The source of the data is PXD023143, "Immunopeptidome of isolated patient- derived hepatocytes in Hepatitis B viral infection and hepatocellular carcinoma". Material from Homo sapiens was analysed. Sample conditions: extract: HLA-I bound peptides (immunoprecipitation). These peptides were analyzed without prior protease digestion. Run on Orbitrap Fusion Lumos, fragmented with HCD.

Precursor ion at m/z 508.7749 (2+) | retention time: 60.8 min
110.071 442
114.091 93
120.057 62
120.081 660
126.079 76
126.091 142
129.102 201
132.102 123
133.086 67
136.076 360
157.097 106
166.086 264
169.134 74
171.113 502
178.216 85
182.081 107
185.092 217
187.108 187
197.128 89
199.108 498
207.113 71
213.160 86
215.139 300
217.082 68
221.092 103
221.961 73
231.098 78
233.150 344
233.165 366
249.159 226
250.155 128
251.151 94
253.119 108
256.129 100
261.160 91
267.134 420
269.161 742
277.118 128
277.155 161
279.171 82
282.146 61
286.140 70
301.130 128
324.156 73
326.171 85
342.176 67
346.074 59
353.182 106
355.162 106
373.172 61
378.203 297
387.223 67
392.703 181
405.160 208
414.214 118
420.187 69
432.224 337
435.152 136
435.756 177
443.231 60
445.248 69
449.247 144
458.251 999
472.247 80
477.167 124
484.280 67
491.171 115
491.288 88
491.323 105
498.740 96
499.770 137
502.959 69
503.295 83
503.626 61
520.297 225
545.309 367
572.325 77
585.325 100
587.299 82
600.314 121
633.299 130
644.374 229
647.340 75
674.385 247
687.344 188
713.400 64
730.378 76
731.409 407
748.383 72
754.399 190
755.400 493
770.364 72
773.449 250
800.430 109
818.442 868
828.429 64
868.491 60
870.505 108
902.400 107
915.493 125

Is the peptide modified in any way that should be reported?
Modifications to report: none.

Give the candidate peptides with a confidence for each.
TPSSVIYHL (secure)

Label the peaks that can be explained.
132.102 is y1+ +L | 269.161 is y2+ +H | 432.224 is y3+ +Y | 545.309 is y4+ +I | 644.374 is y5+ +V | 731.409 is y6+ +S | 818.442 is y7+ +S | 915.493 is y8+ +P | 458.251 is y8++ | 199.108 is b2+ +TP | 286.140 is b3+ +S | 373.172 is b4+ +S | 585.325 is b6+ +VI | 748.383 is b7+ +Y | 443.231 is b8++ +H | 114.091 is y1-H2O+ | 251.151 is y2-H2O+ | 414.214 is y3-H2O+ | 713.400 is y6-H2O+ | 800.430 is y7-H2O+ | 449.247 is y8-H2O++ | 355.162 is b4-H2O+ | 730.378 is b7-H2O+ | 171.113 is a2+ | 499.770 is p-H2O++ | 387.223 is internal SSVI | 484.280 is internal PSSVI | 647.340 is internal PSSVIY | 110.071 is imm H | 136.076 is imm Y

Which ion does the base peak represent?
What appears at m/z 458.251 is y8++, namely the last 8 residues (PSSVIYHL), charge 2+.